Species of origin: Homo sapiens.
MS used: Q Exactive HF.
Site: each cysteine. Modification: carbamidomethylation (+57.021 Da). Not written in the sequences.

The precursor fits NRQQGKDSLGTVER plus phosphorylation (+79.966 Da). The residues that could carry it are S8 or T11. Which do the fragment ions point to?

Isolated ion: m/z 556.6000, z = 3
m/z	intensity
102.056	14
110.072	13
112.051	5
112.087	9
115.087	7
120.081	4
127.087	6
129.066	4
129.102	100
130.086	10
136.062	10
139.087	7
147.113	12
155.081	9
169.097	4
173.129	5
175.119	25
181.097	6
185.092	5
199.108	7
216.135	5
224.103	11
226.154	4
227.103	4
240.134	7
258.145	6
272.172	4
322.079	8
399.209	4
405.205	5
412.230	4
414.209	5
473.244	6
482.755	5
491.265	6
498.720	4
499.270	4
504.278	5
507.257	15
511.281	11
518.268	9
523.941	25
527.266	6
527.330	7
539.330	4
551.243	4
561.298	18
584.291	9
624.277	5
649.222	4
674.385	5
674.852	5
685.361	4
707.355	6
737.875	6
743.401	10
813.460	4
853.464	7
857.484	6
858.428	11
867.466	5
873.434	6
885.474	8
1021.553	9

The modification must be on S8, not on T11, to fit y4 at 504.278, y5 at 561.298 and y6 at 674.385. The modified site is S8, giving NRQQGKDS[+79.9663]LGTVER.

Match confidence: 99%
Explained peaks:
175.119  y1
504.278  y4
561.298  y5
674.385  y6
399.209  b3
527.266  b4
584.291  b5
414.209  b7(2+)
743.401  y7-98
858.428  y8-98
405.205  b7-18(2+)
624.277  b11-18(2+)
499.270  a4
523.941  parent-98(3+)
240.134  int(GTV-18)
258.145  int(GTV)
102.056  Imm-E
112.087  Imm-R-17